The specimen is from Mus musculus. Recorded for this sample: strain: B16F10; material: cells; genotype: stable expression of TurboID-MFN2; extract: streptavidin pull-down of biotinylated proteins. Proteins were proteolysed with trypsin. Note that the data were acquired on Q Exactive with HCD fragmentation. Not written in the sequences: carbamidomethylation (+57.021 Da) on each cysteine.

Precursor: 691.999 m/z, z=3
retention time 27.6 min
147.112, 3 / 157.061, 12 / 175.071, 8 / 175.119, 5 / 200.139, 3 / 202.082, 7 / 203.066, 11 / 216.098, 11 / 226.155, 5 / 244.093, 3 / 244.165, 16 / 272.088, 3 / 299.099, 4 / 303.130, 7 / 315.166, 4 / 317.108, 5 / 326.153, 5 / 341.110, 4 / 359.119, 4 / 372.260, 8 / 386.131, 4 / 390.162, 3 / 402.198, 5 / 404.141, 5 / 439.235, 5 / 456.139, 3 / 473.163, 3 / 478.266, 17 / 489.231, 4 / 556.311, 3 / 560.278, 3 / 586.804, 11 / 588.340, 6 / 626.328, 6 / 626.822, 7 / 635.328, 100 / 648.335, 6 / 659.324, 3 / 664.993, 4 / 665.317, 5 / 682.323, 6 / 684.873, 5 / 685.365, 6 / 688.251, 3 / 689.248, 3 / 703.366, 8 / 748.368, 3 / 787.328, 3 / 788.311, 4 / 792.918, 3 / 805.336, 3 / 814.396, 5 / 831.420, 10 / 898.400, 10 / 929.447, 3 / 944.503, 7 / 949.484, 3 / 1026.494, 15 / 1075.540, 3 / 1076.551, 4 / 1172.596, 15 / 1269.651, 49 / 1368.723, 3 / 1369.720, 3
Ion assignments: 147.112 = y1, 244.165 = y2, 372.260 = y3, 588.340 = y5, 703.366 = y6, 831.420 = y7, 944.503 = y8, 1075.540 = y9, 1172.596 = y10, 586.804 = y10²⁺, 1269.651 = y11, 635.328 = y11²⁺, 1368.723 = y12, 203.066 = b2, 317.108 = b3, 404.141 = b4, 805.336 = b8, 226.155 = y2-H2O, 814.396 = y7-NH3, 626.328 = y11-H2O²⁺, 626.822 = y11-NH3²⁺, 299.099 = b3-H2O, 386.131 = b4-H2O, 473.163 = b5-H2O, 688.251 = b7-H2O, 787.328 = b8-H2O, 788.311 = b8-NH3, 175.071 = a2, 202.082 = internal NS, 216.098 = internal SQ, 244.093 = internal QD, 303.130 = internal SSQ, 315.166 = internal SQV, 326.153 = internal PPM, 390.162 = internal SSSQ, 402.198 = internal SSQV, 439.235 = internal PPML, 682.323 = internal PPMLQD, 1076.551 = y9 iso1, 1369.720 = y12 iso1
Proposed peptide: SDNSSSQVPPMLQDTDKPK (99%)
PTMs: none; Elemental formula: C85H140N24O34S; Calculated mass: 2072.9684 Da; Bonds covered: 14 of 18; Protein: Protein LYRIC (Mtdh, Q80WJ7); Observed mass: 2072.975 Da; Peptide ends: one end was not made by the enzyme